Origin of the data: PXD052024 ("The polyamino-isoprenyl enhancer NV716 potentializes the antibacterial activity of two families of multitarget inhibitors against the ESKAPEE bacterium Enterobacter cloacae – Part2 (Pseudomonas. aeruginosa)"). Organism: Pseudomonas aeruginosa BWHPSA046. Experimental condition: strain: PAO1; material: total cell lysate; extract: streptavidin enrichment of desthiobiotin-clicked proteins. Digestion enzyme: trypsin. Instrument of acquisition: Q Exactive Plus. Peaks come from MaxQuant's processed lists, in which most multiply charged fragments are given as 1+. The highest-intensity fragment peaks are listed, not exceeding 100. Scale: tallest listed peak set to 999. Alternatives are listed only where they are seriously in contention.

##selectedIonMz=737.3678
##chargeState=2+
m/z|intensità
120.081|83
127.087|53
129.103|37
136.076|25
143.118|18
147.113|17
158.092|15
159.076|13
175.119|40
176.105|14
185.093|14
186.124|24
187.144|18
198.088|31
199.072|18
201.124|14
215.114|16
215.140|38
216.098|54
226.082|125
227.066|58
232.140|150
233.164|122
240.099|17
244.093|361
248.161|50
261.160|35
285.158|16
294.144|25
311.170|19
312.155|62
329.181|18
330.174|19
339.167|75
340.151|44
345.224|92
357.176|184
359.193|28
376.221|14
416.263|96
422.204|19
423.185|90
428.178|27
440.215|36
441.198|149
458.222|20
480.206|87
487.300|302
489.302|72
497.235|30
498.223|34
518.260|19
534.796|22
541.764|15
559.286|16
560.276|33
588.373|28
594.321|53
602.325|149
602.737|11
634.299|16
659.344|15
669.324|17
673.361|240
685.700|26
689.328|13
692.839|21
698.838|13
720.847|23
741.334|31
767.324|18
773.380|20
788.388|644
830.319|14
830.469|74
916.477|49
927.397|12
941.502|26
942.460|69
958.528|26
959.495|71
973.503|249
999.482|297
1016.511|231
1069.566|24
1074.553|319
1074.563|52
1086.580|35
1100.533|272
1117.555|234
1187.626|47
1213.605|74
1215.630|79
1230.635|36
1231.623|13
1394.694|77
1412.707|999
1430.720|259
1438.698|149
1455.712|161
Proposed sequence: QDITGK[+43.0058]DADAALGR
Confidence: 0.90
PTMs: carbamylation on K6
Matched intensity: 52%
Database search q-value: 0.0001
Source protein: Serine hydroxymethyltransferase 3 (glyA3, Q9HVI7)
Taxon: Pseudomonas aeruginosa
Precursor neutral mass: 1472.721 Da
Stretches of unproven order: Q1-D2
Peak annotations: 175.119 [y1]; 232.140 [y2]; 345.224 [y3]; 416.263 [y4]; 487.300 [y5]; 602.325 [y6]; 673.361 [y7]; 788.388 [y8]; 959.495 [y9]; 1016.511 [y10]; 1117.555 [y11]; 559.286 [y11 2+]; 1230.635 [y12]; 244.093 [b2]; 357.176 [b3]; 458.222 [b4]; 158.092 [y1-NH3]; 215.114 [y2-NH3]; 942.460 [y9-NH3]; 999.482 [y10-NH3]; 1100.533 [y11-NH3]; 1213.605 [y12-NH3]; 226.082 [b2-H2O]; 227.066 [b2-NH3]; 339.167 [b3-H2O]; 340.151 [b3-NH3]; 440.215 [b4-H2O]; 441.198 [b4-NH3]; 497.235 [b5-H2O]; 498.223 [b5-NH3]; 669.324 [b6-NH3]; 216.098 [a2]; 329.181 [a3]; 159.076 [internal TG]; 187.144 [internal IT-CO]; 215.140 [internal IT]; 330.174 [internal TGK[+43.0058]]